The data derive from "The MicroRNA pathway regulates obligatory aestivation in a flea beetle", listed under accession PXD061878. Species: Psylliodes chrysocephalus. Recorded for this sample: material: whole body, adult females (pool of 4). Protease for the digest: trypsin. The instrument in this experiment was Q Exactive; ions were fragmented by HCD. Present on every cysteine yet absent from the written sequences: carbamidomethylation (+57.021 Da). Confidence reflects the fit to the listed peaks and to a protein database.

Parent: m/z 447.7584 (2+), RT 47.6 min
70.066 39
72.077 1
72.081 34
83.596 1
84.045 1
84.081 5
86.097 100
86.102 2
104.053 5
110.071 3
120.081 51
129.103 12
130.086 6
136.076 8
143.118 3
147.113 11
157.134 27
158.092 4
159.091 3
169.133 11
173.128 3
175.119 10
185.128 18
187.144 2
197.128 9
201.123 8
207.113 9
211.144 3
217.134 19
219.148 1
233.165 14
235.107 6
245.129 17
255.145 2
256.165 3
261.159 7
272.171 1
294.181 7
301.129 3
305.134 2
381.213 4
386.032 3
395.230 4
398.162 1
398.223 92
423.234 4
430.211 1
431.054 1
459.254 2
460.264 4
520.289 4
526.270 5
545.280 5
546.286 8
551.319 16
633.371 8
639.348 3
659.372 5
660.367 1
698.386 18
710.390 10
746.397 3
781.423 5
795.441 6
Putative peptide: VPFGLSFK - 0.99
Monoisotopic mass: 893.5011 Da; Explained intensity: 70%; Cleavages seen: 6 of 7; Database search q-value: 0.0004; Protein's organism: Psylliodes chrysocephalus; Measured neutral mass: 893.502 Da
Peaks accounted for: 70.066 (imm P), 72.081 (imm V), 84.081 (imm K-NH3), 86.097 (imm L/I), 120.081 (imm F), 129.103 (y1-H2O), 130.086 (y1-NH3), 147.113 (y1), 169.133 (a2), 173.128 (int(LS-CO)), 197.128 (b2), 201.123 (int(LS)), 207.113 (int(SF-CO)), 217.134 (int(PF-CO)), 235.107 (int(SF)), 245.129 (int(PF)), 294.181 (y2), 381.213 (y3), 398.223 (y7²⁺), 551.319 (y5), 698.386 (y6), 795.441 (y7)